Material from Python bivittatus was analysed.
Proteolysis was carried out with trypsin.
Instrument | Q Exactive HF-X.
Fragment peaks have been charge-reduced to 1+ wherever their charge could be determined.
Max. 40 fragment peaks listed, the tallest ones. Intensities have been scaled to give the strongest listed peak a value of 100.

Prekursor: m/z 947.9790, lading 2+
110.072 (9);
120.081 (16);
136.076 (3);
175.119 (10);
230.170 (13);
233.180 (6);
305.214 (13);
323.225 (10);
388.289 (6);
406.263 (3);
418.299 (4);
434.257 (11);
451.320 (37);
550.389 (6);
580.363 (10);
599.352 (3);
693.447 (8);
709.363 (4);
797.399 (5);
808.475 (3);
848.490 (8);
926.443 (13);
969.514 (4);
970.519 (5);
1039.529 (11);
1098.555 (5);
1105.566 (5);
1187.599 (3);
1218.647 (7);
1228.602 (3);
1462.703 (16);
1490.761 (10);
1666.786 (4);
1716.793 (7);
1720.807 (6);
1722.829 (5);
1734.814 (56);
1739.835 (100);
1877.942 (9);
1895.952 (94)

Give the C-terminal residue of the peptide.
Arginine, written R.

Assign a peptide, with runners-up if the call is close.
  [TMTpro]-ESFEELFAQTFSR (almost certain, 99%)

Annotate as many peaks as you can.
120.081 Imm-F; 175.119 y1; 305.214 whole tag; 406.263 a1; 434.257 b1; 709.363 y6; 797.399 b4; 926.443 b5; 969.514 y8; 1039.529 b6; 1098.555 y9

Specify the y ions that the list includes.
y1, y6, y8 and y9.